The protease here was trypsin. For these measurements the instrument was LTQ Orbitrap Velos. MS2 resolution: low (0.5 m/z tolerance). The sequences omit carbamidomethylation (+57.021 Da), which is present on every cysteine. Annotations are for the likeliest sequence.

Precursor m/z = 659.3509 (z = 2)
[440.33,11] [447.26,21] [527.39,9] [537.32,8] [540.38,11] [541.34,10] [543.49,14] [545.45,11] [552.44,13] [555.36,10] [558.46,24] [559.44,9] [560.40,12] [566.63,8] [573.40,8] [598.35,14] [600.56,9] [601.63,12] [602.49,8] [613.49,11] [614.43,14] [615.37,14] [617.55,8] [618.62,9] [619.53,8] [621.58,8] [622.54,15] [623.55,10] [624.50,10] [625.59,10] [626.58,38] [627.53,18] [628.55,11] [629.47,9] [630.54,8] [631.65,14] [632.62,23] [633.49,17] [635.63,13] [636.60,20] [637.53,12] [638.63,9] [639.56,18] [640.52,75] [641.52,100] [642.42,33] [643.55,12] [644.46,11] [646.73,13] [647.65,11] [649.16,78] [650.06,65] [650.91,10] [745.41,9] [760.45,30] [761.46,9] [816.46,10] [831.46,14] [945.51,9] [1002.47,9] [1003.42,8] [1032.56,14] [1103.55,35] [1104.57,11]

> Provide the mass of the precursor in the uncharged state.
With 1.00728 as the proton mass, (m/z − 1.00728) × 2 = 1316.687 Da.

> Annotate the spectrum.
ion	m/z
y4	447.26
y5 +I	560.40
y7 +VT	760.45
y8 +A	831.46
y9 +N	945.51
y10 +S	1032.56
y11 +A	1103.55
y11²⁺	552.44
y7 iso1	761.46
y11 iso1	1104.57

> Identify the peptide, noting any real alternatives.
TIASNAVTINGEK
Chance of being right: 99%
Lower-ranked matches: none close

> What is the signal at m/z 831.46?
m/z 831.46: y8, the last 8 residues (AVTINGEK), charge 1+.